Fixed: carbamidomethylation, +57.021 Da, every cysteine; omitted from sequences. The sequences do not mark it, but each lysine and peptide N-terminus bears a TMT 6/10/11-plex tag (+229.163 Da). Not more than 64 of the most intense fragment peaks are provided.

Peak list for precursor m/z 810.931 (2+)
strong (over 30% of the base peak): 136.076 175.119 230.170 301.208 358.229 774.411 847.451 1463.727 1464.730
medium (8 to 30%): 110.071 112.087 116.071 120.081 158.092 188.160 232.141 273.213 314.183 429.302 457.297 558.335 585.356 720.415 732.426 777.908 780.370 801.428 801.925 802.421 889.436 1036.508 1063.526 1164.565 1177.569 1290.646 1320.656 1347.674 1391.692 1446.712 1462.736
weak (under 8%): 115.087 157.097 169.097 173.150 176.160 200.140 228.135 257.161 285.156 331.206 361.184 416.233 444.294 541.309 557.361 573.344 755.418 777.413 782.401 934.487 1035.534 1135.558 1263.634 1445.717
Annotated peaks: 230.170 tag ion, 175.119 y1, 774.411 y7, 847.451 b6, 358.229 b2, 301.208 b1, 585.356 b4, 457.297 b3, 273.213 a1, 802.421 prec-NH3^2, 429.302 a3, 1320.656 y12, 558.335 y5, 1177.569 b9, 120.081 Imm-F, 801.925 prec-H2O^2, 1164.565 y10, 158.092 y1-NH3, 1063.526 b8, 1036.508 y9, 314.183 y3-NH3, 1290.646 b10, 889.436 y8, 1347.674 b11, 112.087 Imm-R-NH3, 732.426 b5, 257.161 y2-NH3, 228.135 internal VQ, 444.294 y4, 934.487 b7, 157.097 internal GV, 1035.534 a8, 541.309 y5-NH3, 557.361 a4, 1263.634 y11, 331.206 y3, 285.156 internal GVQ, 200.140 internal VQ-CO
Leading candidate: AGVQFN(deam)SENLGVR 0.99
Mods: deamidation on N6; Formula: C67[13C]4H114N19[15N]O23; Theoretical neutral mass: 1619.8470 Da; Explained intensity: 65%; Cleavages seen: 12 of 12; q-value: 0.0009

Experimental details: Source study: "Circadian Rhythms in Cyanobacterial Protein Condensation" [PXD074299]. Species: Synechococcus elongatus PCC 7942 = FACHB-805. The study asks how the circadian clock controls glycogen metabolism in the cyanobacterium Synechococcus elongatus PCC 7942, focusing on rhythmic condensation of glycogen synthase GlgA. Cells collected at dawn and dusk were separated into insoluble pellet and soluble supernatant fractions, and their proteomes were compared by TMT-labelled quantitative proteomics. Sample details: strain: PCC 7942; time: dawn; extract: insoluble pellet fraction. For digestion, trypsin was used. Acquisition: HCD on Orbitrap Fusion Lumos.